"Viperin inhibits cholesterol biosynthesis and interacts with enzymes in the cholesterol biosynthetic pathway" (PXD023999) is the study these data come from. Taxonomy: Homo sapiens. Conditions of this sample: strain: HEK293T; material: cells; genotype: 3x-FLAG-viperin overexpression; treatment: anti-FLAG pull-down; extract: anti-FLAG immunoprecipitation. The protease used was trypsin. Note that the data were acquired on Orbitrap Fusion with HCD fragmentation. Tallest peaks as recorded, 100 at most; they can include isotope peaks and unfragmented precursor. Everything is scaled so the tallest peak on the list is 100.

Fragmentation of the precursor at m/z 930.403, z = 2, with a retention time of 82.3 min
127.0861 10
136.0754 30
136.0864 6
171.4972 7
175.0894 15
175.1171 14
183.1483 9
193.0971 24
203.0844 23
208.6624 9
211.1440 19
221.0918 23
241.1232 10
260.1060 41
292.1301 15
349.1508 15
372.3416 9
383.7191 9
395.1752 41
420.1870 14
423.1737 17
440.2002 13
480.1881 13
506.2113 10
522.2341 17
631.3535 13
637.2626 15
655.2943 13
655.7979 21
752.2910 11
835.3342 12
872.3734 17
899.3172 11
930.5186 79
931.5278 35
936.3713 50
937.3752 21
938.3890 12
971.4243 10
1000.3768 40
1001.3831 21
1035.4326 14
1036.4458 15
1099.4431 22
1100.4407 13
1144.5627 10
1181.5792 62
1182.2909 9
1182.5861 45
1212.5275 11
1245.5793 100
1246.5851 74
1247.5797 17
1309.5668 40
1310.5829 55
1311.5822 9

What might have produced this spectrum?
AMGYQPLVTM(+15.99)DDAM(+15.99)ER 0.99

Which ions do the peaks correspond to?
y1 (175.1171), y4 (522.2341), y5 (637.2626), y6 (752.2910), y7 (899.3172), y8 (1000.3768), y9 (1099.4431), y10 (1212.5275), y11 (1309.5668), y11++ (655.2943), b2 (203.0844), b3 (260.1060), b4 (423.1737), y8-CH4SO (936.3713), y11-CH4SO (1245.5793), a2 (175.0894), a4 (395.1752), int. GYQ (349.1508), imm. Y (136.0754), y8-CH4SO iso1 (937.3752), y8 iso1 (1001.3831), y9 iso1 (1100.4407), y11-CH4SO iso1 (1246.5851), y11-CH4SO iso2 (1247.5797)

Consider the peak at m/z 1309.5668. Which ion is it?
The peak at m/z 1309.5668 is the ion y11, which here means the last 11 residues (PLVTMDDAMER), charge 1+.

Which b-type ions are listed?
b2, b3 and b4.